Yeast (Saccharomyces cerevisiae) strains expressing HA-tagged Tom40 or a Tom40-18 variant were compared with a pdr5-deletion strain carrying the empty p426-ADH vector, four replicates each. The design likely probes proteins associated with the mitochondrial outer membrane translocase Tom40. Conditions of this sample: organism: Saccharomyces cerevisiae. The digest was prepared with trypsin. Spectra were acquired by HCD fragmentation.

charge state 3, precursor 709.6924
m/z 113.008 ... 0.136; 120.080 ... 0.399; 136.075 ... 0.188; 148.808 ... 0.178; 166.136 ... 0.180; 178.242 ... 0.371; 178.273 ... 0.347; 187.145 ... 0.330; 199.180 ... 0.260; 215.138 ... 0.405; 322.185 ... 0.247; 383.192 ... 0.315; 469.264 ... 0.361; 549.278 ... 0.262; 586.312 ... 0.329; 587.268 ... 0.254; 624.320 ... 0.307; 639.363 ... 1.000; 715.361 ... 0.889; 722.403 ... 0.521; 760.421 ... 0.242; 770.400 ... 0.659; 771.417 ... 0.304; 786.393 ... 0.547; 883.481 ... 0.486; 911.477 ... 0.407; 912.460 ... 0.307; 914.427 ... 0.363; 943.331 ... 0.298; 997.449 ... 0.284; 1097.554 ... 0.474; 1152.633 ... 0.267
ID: KSPSSVEPVADM(ox)LMGLFFR 98%
Mods: oxidation on M12; Theoretical neutral mass: 2126.0540 Da; Precursor error: +0.6 ppm; Share of listed intensity explained: 49%; Precursor neutral mass: 2126.055 Da
Peak identities: 120.080 is Imm-F | 322.185 is y2 | 383.192 is b4-NH3 | 469.264 is y3 | 549.278 is b11^2 | 586.312 is b6 | 639.363 is y5 | 715.361 is b7 | 770.400 is y6 | 883.481 is y7 | 911.477 is b9 | 1097.554 is b11